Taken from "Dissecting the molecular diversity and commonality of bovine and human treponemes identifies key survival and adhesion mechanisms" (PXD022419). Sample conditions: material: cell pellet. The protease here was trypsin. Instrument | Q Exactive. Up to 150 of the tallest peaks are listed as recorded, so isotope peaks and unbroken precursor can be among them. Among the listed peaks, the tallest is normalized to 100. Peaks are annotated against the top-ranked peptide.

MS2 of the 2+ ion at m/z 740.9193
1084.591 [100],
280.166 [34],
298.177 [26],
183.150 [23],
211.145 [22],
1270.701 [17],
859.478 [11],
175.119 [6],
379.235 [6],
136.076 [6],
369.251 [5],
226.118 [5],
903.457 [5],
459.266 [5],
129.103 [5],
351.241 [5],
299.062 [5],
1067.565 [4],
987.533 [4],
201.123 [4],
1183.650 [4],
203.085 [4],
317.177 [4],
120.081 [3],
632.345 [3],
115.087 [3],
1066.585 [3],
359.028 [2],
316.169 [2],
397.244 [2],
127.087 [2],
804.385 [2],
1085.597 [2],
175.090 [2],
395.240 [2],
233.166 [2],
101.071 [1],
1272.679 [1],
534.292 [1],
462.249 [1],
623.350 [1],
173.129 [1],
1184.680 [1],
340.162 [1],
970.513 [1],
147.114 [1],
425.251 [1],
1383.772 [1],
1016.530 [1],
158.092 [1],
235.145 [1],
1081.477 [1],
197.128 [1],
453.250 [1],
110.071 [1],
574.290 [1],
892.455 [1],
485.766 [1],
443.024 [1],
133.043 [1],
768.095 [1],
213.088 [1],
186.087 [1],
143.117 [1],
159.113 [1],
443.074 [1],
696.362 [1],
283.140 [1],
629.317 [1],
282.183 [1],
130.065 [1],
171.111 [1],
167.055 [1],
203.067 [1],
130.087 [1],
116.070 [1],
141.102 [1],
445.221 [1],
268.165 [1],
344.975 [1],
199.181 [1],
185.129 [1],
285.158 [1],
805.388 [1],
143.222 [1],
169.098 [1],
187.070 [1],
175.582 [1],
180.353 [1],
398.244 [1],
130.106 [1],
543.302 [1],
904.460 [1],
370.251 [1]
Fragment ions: 175.119 [y1 +R]; 462.249 [y3 +WT]; 632.345 [y5 +GL]; 859.478 [y8 +GGI]; 987.533 [y9 +Q]; 1084.591 [y10 +P]; 1183.650 [y11 +V]; 1270.701 [y12 +S]; 1383.772 [y13 +L]; 211.145 [b2 +PL]; 298.177 [b3 +S]; 397.244 [b4 +V]; 158.092 [y1-NH3]; 445.221 [y3-NH3]; 970.513 [y9-NH3]; 485.766 [y9-NH3²⁺]; 1066.585 [y10-H2O]; 1067.565 [y10-NH3]; 534.292 [y10-NH3²⁺]; 280.166 [b3-H2O]; 379.235 [b4-H2O]; 183.150 [a2]; 369.251 [a4]; 143.117 [GI-CO internal]; 171.111 [GI internal]; 173.129 [LS-CO internal]; 186.087 [QG internal]; 197.128 [VP internal]; 201.123 [LS internal]; 226.118 [PQ internal]; 283.140 [PQG internal]; 285.158 [GGIG internal]; 340.162 [PQGG internal]; 101.071 [imm(Q)]; 370.251 [a4 M+1]; 398.244 [b4 M+1]; 1085.597 [y10 M+1]
Rank 1: PLSVPQGGIGLWTR
Conf.: very strong, 99%
Competing matches: none
Modifications: none
Monoisotopic mass: 1479.8198 Da
Precursor mass error: +2.9 ppm
Explained intensity: 78%
Backbone bonds with an ion: 9 of 13
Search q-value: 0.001
Source protein: Knotted carbamoyltransferase YgeW (ygeW, A0A0B7GWW4)
Residues whose order the peaks leave open: G7-I9, G10-L11, W12-T13